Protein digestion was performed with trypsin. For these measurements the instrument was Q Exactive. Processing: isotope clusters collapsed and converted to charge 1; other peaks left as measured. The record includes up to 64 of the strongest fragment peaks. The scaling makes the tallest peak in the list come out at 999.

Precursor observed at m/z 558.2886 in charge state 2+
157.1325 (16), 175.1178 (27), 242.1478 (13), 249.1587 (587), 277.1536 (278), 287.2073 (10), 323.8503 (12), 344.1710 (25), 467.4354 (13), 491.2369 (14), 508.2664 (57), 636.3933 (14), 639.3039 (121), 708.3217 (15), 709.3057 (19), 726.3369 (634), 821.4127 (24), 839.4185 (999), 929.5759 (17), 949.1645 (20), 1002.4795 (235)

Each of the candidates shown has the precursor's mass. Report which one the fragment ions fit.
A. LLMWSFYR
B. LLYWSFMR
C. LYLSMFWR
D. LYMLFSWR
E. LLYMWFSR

C, namely LYLSMFWR. Matches among the b and y ions: 2 for A, 3 for B, 7 for C, 4 for D and 3 for E.

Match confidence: firm, 99%
Peak assignments: 175.1178 is y1, 249.1587 is a2, 277.1536 is b2, 344.1710 is y2-17, 491.2369 is y3-17, 508.2664 is y3, 639.3039 is y4, 708.3217 is y5-18, 709.3057 is y5-17, 726.3369 is y5, 821.4127 is y6-18, 839.4185 is y6, 1002.4795 is y7